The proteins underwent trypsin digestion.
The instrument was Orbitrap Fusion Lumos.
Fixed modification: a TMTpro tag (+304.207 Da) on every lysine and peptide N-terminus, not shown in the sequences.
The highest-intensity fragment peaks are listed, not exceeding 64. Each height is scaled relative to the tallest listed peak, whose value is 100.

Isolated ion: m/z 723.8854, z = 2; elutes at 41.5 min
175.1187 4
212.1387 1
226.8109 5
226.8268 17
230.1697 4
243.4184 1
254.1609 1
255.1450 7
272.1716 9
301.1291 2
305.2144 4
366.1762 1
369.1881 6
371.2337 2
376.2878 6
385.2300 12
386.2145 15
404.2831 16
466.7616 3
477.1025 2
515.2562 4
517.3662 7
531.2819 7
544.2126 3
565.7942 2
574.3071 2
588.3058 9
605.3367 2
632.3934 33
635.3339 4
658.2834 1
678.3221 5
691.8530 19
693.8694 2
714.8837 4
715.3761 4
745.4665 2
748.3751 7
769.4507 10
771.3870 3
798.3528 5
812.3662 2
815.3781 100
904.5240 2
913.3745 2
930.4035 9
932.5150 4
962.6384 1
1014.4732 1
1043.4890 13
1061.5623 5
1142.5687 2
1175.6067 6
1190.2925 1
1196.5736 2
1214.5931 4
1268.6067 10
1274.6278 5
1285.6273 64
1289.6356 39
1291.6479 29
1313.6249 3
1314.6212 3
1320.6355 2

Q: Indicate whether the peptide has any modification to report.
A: No, nothing to report.

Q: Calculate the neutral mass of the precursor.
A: Take the m/z, subtract 1.00728, multiply what remains by 2, and you get 1445.756 Da.

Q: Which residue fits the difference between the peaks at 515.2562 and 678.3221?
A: Subtraction gives 163.0659, which matches the residue mass of tyrosine (Y) (163.0633).

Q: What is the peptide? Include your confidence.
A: VIDHYENPR, 99%

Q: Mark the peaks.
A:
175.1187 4 y1
212.1387 1 ?
226.8109 5 ?
226.8268 17 ?
230.1697 4 ?
243.4184 1 ?
254.1609 1 y2-H2O
255.1450 7 y2-NH3
272.1716 9 y2
301.1291 2 int(HY)
305.2144 4 tag ion
366.1762 1 int(IDH)
369.1881 6 y3-NH3
371.2337 2 ?
376.2878 6 a1
385.2300 12 b4++
386.2145 15 y3
404.2831 16 b1
466.7616 3 b5++
477.1025 2 ?
515.2562 4 y4
517.3662 7 b2
531.2819 7 b6++
544.2126 3 int(HYEN)
565.7942 2 ?
574.3071 2 ?
588.3058 9 b7++
605.3367 2 ?
632.3934 33 b3
635.3339 4 ?
658.2834 1 ?
678.3221 5 y5
691.8530 19 ?
693.8694 2 ?
714.8837 4 p-H2O++
715.3761 4 p-NH3++
745.4665 2 ?
748.3751 7 ?
769.4507 10 b4
771.3870 3 ?
798.3528 5 y6-NH3
812.3662 2 ?
815.3781 100 y6
904.5240 2 a5
913.3745 2 y7-NH3
930.4035 9 y7
932.5150 4 b5
962.6384 1 ?
1014.4732 1 ?
1043.4890 13 y8
1061.5623 5 b6
1142.5687 2 ?
1175.6067 6 b7
1190.2925 1 ?
1196.5736 2 ?
1214.5931 4 ?
1268.6067 10 ?
1274.6278 5 ?
1285.6273 64 ?
1289.6356 39 ?
1291.6479 29 ?
1313.6249 3 ?
1314.6212 3 ?
1320.6355 2 ?

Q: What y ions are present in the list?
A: y1, y2, y3, y4, y5, y6, y7 and y8.

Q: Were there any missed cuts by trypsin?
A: No missed sites.

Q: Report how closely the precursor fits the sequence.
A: Calculation gives m/z 723.8867, hence an error of -1.7 ppm.

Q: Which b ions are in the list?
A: b1, b2, b3, b4, b5, b6 and b7.